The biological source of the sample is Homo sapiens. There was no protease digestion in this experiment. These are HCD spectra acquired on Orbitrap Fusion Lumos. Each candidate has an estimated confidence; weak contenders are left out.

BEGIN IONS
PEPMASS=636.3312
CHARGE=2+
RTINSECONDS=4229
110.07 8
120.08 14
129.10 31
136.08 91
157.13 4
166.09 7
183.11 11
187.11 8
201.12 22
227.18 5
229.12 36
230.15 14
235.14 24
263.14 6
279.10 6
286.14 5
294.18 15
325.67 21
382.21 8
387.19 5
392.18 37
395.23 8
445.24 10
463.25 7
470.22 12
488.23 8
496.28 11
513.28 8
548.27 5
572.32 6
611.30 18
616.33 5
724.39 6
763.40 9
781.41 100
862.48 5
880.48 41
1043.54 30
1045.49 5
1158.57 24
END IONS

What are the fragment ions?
{"166.09": "y1 +F", "294.18": "y2 +K", "395.23": "y3 +T", "496.28": "y4 +T", "611.30": "y5 +D", "724.39": "y6 +L", "781.41": "y7 +G", "880.48": "y8 +V", "1043.54": "y9 +Y", "1158.57": "y10 +D", "229.12": "b2 +LD", "392.18": "b3 +Y", "548.27": "b5 +VG", "763.40": "y7-H2O", "201.12": "a2", "230.15": "internal TK", "235.14": "internal YV-CO", "263.14": "internal YV", "279.10": "internal DY", "286.14": "internal GLD", "387.19": "internal GLDT", "120.08": "imm F", "136.08": "imm Y"}

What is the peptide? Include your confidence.
LDYVGLDTTKF [99%]